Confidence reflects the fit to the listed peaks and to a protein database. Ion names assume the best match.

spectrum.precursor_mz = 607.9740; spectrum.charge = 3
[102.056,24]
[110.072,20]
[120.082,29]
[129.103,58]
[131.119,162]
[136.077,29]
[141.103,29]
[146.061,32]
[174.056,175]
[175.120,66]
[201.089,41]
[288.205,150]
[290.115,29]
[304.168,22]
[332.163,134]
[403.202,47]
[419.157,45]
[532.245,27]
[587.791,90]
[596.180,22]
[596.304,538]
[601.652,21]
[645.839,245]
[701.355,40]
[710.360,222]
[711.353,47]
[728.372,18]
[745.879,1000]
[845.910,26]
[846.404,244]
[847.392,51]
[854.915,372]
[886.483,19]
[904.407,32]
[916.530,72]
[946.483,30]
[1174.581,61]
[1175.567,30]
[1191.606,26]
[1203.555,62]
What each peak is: y13²⁺ at 745.879, y10²⁺ at 596.304, y14²⁺ at 854.915, y11²⁺ at 645.839, y14-NH3²⁺ at 846.404, y12²⁺ at 710.360, y2 at 288.205, b2 at 332.163, y10-NH3²⁺ at 587.791, y1 at 175.120, y10-NH3 at 1174.581, b3 at 403.202, int W[+31.9898]AE at 419.157, int AE at 201.089, y12-H2O²⁺ at 701.355, y8-NH3 at 946.483, int W[+31.9898]A at 290.115, imm F at 120.082, b4 at 532.245, y14-H2O²⁺ at 845.910, y10 at 1191.606, imm E at 102.056, a2 at 304.168, b6 at 728.372
Sequence: IW[+31.9898]AEVPMGERFGELR - 90%
PTMs: dioxidation on W2 | Calculated mass: 1820.8880 Da | Mass error: +6.7 ppm | Precursor neutral mass: 1820.900 Da | Residues whose order the peaks leave open: M7-E13

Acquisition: Organism of origin: Acididesulfobacillus acetoxydans. The sample: strain: DSM 29876; material: cells; medium: anoxic basal medium with glycerol and yeast extract; time: mid-exponential phase; treatment: sulfate as electron acceptor (20 mM sulfate). Proteolysis: trypsin. Spectra were recorded on Orbitrap Exploris 480 using HCD fragmentation.